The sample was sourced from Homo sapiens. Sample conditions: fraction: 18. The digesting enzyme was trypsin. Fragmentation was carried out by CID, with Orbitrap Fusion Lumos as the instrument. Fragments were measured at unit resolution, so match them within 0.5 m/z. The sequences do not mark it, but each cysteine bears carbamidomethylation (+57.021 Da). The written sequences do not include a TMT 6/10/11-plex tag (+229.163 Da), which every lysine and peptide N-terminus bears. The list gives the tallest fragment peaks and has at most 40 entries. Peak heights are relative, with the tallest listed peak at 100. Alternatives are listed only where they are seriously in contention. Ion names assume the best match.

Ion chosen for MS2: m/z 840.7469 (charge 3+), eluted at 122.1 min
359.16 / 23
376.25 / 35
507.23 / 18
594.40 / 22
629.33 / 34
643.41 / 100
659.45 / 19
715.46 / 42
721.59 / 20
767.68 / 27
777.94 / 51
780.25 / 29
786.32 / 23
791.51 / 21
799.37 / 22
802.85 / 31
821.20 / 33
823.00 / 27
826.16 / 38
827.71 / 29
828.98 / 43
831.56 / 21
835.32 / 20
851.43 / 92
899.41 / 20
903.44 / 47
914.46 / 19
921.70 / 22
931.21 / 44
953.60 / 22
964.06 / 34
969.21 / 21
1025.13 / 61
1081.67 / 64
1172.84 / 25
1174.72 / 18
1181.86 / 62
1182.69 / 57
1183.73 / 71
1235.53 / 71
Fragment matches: nothing assigned
Peptide: not identified
Precursor neutral mass: 2519.219 Da